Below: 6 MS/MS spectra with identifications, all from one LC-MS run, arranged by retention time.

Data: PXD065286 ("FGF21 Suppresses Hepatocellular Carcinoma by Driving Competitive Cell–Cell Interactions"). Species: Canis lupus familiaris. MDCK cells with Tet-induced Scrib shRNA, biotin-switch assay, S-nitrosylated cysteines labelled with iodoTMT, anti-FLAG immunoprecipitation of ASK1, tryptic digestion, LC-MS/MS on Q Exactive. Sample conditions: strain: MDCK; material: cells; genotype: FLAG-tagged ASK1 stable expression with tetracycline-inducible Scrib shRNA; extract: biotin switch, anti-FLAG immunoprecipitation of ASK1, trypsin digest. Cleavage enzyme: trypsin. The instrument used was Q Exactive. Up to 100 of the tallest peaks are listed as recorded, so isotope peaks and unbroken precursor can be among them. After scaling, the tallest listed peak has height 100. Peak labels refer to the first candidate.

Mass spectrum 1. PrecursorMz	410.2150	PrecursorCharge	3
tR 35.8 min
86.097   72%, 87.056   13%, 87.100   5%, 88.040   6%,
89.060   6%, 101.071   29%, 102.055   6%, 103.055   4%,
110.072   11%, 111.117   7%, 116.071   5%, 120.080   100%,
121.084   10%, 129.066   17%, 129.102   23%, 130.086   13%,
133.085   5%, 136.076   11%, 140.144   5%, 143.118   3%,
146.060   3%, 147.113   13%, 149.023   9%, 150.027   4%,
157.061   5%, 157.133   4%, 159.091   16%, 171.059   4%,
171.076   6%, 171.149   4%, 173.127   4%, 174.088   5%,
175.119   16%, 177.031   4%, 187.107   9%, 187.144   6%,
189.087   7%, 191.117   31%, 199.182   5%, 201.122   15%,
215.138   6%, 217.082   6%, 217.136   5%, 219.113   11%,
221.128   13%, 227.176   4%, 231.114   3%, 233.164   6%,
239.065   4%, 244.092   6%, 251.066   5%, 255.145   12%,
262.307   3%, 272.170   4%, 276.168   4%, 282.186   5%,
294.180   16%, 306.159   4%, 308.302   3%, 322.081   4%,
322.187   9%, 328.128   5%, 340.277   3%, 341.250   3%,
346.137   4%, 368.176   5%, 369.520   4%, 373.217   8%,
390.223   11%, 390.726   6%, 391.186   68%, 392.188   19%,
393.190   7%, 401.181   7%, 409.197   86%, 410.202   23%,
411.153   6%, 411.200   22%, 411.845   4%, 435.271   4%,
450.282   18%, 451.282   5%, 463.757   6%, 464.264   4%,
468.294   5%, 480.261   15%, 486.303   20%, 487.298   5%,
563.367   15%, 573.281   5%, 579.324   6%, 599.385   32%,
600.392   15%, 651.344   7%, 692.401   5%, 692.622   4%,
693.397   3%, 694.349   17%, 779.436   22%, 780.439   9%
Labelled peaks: 147.113 = y(1) +K, 450.282 = y(3) +FR, 563.367 = y(4) +I, 282.186 = y(4)(2+), 692.401 = y(5) +E, 779.436 = y(6) +S, 390.223 = y(6)(2+), 463.757 = y(7)(2+) +F, 129.102 = y(1)-18, 130.086 = y(1)-17, 217.136 = y(3)-17(2+), 87.056 = a(1), 174.088 = a(2), 86.097 = imm L/I, 102.055 = imm E, 120.080 = imm F, 87.100 = imm L/I iso1, 121.084 = imm F iso1, 390.726 = y(6)(2+) iso1, 451.282 = y(3) iso1, 780.439 = y(6) iso1
Match: NSTFSEIFRK
ID confidence: high

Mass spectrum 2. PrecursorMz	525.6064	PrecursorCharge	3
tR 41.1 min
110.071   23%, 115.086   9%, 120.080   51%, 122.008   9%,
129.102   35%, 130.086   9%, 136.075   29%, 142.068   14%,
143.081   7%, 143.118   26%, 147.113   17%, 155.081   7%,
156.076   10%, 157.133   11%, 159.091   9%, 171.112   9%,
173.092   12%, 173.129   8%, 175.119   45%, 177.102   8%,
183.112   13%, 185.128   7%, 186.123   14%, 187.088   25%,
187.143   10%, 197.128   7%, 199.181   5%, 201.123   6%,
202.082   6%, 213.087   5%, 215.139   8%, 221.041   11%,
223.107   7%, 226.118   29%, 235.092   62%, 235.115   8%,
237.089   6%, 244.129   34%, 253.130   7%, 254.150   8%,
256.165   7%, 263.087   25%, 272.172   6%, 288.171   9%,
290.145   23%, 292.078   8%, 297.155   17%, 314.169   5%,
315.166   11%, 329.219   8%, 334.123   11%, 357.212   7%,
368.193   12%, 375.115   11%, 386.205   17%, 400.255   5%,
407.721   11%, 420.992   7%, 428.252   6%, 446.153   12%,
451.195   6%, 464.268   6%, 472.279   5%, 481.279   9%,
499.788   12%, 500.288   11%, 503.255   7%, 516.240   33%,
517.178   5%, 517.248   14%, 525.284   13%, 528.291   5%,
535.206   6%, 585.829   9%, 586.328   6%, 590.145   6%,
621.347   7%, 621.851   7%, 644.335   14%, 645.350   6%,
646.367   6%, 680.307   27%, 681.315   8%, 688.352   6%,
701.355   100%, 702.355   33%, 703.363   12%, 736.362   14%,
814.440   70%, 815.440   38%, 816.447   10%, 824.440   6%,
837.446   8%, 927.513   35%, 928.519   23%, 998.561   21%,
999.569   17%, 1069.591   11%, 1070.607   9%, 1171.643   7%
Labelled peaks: 175.119 = y(1) +R, 290.145 = y(2) +D, 516.240 = y(4) +PE, 644.335 = y(5) +K, 701.355 = y(6) +G, 814.440 = y(7) +L, 407.721 = y(7)(2+), 927.513 = y(8) +I, 464.268 = y(8)(2+), 998.561 = y(9) +A, 499.788 = y(9)(2+), 1069.591 = y(10) +A, 585.829 = y(11)(2+) +T, 621.347 = y(12)(2+) +A, 263.087 = b(2) +LC[+45.9877], 334.123 = b(3) +A, 235.092 = a(2), 226.118 = int(AAT-18), 244.129 = int(AAT), 256.165 = int(AAI), 292.078 = int(C[+45.9877]AA), 315.166 = int(AATA), 357.212 = int(TAAI), 500.288 = y(9)(2+) iso1, 517.248 = y(4) iso1, 586.328 = y(11)(2+) iso1, 621.851 = y(12)(2+) iso1, 702.355 = y(6) iso1, 703.363 = y(6) iso2, 815.440 = y(7) iso1, 816.447 = y(7) iso2, 928.519 = y(8) iso1, 999.569 = y(9) iso1
Match: LC[+45.9877]AATAAILGKPEDR
ID confidence: fairly high

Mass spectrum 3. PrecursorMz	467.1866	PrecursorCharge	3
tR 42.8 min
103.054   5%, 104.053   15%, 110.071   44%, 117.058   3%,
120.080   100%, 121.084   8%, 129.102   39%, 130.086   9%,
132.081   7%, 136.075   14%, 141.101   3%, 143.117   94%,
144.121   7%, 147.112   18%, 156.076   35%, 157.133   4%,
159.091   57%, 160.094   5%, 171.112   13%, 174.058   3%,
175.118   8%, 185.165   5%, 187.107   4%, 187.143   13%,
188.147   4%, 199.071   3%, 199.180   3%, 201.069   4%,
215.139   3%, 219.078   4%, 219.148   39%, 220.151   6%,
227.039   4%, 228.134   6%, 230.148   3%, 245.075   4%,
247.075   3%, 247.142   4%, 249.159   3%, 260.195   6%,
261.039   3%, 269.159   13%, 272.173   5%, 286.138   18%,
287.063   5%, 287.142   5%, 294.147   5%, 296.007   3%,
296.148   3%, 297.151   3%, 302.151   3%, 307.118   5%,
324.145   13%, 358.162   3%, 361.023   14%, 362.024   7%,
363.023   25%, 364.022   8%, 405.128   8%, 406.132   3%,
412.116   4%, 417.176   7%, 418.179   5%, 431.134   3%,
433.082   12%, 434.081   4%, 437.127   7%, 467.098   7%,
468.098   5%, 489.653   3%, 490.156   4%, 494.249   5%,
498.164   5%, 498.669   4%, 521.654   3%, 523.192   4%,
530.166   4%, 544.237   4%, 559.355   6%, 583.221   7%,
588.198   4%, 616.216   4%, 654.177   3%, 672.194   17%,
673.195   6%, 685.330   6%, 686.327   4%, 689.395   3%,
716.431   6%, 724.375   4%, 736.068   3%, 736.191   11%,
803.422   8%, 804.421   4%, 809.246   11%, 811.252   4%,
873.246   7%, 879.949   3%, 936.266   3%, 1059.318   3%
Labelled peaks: 147.112 = y(1) +K, 294.147 = y(2) +M[+15.9949], 736.191 = y(6), 873.246 = y(7) +H, 437.127 = y(7)(2+), 1059.318 = y(8) +W, 530.166 = y(8)(2+), 171.112 = b(2) +AV, 228.134 = b(3) +G, 129.102 = y(1)-18, 130.086 = y(1)-17, 230.148 = y(2)-64, 672.194 = y(6)-64, 809.246 = y(7)-64, 405.128 = y(7)-64(2+), 521.654 = y(8)-17(2+), 143.117 = a(2), 494.249 = int(GIWH), 104.053 = imm M, 110.071 = imm H, 159.091 = imm W, 144.121 = a(2) iso1, 160.094 = imm W iso1, 673.195 = y(6)-64 iso1
Match: AVGIWHC[+45.9877]GSC[+45.9877]M[+15.9949]K
ID confidence: fairly high

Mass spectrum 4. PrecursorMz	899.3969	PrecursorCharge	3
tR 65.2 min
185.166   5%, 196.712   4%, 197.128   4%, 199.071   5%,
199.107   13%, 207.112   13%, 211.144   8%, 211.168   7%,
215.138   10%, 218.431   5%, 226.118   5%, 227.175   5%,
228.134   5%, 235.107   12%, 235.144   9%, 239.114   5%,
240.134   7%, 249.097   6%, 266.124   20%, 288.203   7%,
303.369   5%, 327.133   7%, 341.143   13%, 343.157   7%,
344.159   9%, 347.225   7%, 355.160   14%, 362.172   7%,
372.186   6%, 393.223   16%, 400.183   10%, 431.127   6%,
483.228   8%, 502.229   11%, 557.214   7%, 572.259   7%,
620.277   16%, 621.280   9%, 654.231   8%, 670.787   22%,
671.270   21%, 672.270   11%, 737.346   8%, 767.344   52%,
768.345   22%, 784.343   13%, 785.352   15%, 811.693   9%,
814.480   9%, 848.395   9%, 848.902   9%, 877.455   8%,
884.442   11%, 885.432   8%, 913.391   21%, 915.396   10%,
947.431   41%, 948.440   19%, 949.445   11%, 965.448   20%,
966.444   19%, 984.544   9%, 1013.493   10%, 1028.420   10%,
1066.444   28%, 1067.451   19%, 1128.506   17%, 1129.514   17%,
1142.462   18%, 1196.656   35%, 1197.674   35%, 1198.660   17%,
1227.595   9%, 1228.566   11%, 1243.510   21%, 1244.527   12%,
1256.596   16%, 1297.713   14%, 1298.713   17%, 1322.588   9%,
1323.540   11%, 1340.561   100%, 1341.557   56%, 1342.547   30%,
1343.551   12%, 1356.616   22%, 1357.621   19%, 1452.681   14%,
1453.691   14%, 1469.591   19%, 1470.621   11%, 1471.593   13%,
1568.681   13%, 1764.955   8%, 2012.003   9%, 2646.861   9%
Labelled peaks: 393.223 = y(3) +AFR, 671.270 = y(5) +C[+45.9877]E, 784.343 = y(6) +I, 913.391 = y(7) +E, 1028.420 = y(8) +D, 1142.462 = y(9) +N, 1243.510 = y(10) +T, 1340.561 = y(11) +P, 670.787 = y(11)(2+), 1469.591 = y(12) +E, 1568.681 = y(13) +V, 266.124 = b(2) +HQ, 620.277 = b(5) +PQE, 767.344 = b(6) +F, 965.448 = b(8) +PT, 483.228 = b(8)(2+), 1128.506 = b(9) +Y, 1227.595 = b(10) +V, 1356.616 = b(11) +E, 1453.691 = b(12) +P, 654.231 = y(5)-17, 327.133 = y(5)-18(2+), 1323.540 = y(11)-17, 249.097 = b(2)-17, 947.431 = b(8)-18, 199.107 = int(PT), 226.118 = int(QP), 344.159 = int(PTY-18), 355.160 = int(PQE), 362.172 = int(PTY), 502.229 = int(PQEF), 621.280 = b(5) iso1, 672.270 = y(5) iso1, 768.345 = b(6) iso1, 948.440 = b(8)-18 iso1, 949.445 = b(8)-18 iso2, 966.444 = b(8) iso1, 1129.514 = b(9) iso1, 1341.557 = y(11) iso1, 1357.621 = b(11) iso1
Match: HQPQEFPTYVEPTNDEIC[+45.9877]EAFR
ID confidence: fairly high

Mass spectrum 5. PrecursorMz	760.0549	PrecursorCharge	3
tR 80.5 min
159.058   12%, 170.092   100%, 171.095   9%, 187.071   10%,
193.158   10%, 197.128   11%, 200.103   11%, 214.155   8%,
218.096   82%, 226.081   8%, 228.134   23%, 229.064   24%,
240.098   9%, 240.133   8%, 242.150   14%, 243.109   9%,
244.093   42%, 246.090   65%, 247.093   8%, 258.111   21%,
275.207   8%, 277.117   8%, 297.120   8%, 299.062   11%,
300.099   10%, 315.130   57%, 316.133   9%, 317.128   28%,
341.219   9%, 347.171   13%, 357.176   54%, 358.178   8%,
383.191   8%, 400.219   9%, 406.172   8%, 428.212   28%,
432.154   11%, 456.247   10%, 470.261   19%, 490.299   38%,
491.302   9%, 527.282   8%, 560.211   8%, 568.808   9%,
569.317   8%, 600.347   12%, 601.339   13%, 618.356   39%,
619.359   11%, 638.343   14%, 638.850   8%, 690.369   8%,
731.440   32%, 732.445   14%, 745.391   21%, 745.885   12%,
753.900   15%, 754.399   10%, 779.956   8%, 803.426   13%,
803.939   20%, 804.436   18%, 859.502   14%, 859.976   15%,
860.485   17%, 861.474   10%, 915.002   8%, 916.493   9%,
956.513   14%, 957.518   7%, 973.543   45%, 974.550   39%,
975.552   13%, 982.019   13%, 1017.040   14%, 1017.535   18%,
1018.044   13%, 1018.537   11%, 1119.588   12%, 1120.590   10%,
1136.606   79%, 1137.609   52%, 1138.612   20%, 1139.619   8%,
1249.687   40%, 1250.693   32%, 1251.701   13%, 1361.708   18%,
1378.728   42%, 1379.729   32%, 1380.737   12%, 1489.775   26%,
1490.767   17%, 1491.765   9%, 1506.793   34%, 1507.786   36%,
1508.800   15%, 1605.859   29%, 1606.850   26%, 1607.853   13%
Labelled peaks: 275.207 = y(2) +KK, 490.299 = y(4) +SQ, 618.356 = y(5) +Q, 731.440 = y(6) +I, 859.502 = y(7) +Q, 973.543 = y(8) +N, 1136.606 = y(9) +Y, 568.808 = y(9)(2+), 1249.687 = y(10) +I, 1378.728 = y(11) +E, 1506.793 = y(12) +Q, 753.900 = y(12)(2+), 1605.859 = y(13) +V, 803.426 = y(13)(2+), 859.976 = y(14)(2+) +I, 1017.040 = y(17)(2+) +ADQ, 246.090 = b(2) +NM, 317.128 = b(3) +A, 432.154 = b(4) +D, 560.211 = b(5) +Q, 600.347 = y(5)-18, 956.513 = y(8)-17, 1119.588 = y(9)-17, 1361.708 = y(11)-17, 1489.775 = y(12)-17, 745.391 = y(12)-17(2+), 915.002 = y(15)-18(2+), 229.064 = b(2)-17, 300.099 = b(3)-17, 218.096 = a(2), 187.071 = int(AD), 214.155 = int(QI-28), 228.134 = int(VQ), 242.150 = int(QI), 243.109 = int(NQ), 244.093 = int(DQ), 315.130 = int(ADQ), 341.219 = int(QIV), 357.176 = int(DQI), 406.172 = int(YNQ), 428.212 = int(ADQI), 456.247 = int(DQIV), 470.261 = int(IVQE), 247.093 = b(2) iso1, 316.133 = int(ADQ) iso1, 358.178 = int(DQI) iso1, 491.302 = y(4) iso1, 619.359 = y(5) iso1, 732.445 = y(6) iso1, 754.399 = y(12)(2+) iso1, 957.518 = y(8)-17 iso1, 974.550 = y(8) iso1, 975.552 = y(8) iso2, 1017.535 = y(17)(2+) iso1, 1018.044 = y(17)(2+) iso2, 1018.537 = y(17)(2+) iso3, 1120.590 = y(9)-17 iso1, 1137.609 = y(9) iso1, 1138.612 = y(9) iso2, 1139.619 = y(9) iso3, 1250.693 = y(10) iso1, 1251.701 = y(10) iso2, 1379.729 = y(11) iso1, 1380.737 = y(11) iso2, 1490.767 = y(12)-17 iso1, 1491.765 = y(12)-17 iso2, 1507.786 = y(12) iso1, 1508.800 = y(12) iso2, 1606.850 = y(13) iso1, 1607.853 = y(13) iso2
Match: NMADQIVQEIYNQIQSQKK
ID confidence: high

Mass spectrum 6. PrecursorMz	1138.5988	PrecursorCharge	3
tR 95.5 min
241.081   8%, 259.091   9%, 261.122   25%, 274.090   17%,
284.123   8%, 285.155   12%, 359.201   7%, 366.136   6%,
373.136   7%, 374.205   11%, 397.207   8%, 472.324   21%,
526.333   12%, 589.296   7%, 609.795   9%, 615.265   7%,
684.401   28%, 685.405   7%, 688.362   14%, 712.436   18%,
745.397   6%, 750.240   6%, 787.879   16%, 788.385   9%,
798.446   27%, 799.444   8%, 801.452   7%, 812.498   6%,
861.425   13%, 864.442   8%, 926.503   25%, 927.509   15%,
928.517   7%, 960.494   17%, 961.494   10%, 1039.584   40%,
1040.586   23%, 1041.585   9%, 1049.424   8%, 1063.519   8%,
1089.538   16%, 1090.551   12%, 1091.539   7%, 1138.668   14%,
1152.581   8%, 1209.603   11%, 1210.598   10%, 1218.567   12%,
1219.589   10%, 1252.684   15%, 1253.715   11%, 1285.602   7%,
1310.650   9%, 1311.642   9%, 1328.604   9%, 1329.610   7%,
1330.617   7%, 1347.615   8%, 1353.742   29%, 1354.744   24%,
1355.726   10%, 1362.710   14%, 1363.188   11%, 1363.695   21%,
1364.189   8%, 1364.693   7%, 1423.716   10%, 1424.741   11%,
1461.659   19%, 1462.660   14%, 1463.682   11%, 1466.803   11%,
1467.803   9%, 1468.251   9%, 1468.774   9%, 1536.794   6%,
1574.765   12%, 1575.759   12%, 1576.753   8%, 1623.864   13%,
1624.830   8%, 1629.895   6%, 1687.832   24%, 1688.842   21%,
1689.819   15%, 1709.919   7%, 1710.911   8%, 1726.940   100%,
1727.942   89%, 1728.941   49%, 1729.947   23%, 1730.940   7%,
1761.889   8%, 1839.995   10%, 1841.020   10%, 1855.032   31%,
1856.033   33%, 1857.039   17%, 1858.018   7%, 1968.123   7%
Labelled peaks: 472.324 = y(4), 684.401 = y(6) +PD, 798.446 = y(7) +N, 926.503 = y(8) +Q, 1039.584 = y(9) +L, 1252.684 = y(11) +NV, 1353.742 = y(12) +T, 1466.803 = y(13) +I, 1629.895 = y(14) +Y, 1726.940 = y(15) +P, 1839.995 = y(16) +I, 526.333 = b(5), 712.436 = b(7) +SV, 861.425 = b(8) +C[+45.9877], 960.494 = b(9) +V, 1089.538 = b(10) +E, 1218.567 = b(11) +E, 609.795 = b(11)(2+), 1347.615 = b(12) +E, 1461.659 = b(13) +N, 1574.765 = b(14) +I, 787.879 = b(14)(2+), 1687.832 = b(15) +I, 1709.919 = y(15)-17, 241.081 = int(EE-18), 259.091 = int(EE), 261.122 = int(PY), 285.155 = int(GQV), 373.136 = int(EEN), 374.205 = int(IPY), 397.207 = int(PDLA), 589.296 = int(PYITN), 688.362 = int(PYITNV), 685.405 = y(6) iso1, 788.385 = b(14)(2+) iso1, 799.444 = y(7) iso1, 927.509 = y(8) iso1, 928.517 = y(8) iso2, 961.494 = b(9) iso1, 1040.586 = y(9) iso1, 1041.585 = y(9) iso2, 1090.551 = b(10) iso1, 1354.744 = y(12) iso1, 1462.660 = b(13) iso1, 1467.803 = y(13) iso1, 1575.759 = b(14) iso1, 1576.753 = b(14) iso2, 1688.842 = b(15) iso1, 1710.911 = y(15)-17 iso1, 1727.942 = y(15) iso1, 1728.941 = y(15) iso2, 1729.947 = y(15) iso3
Match: KGQVLSVC[+45.9877]VEEENIIPYITNVLQNPDLALR
ID confidence: fairly high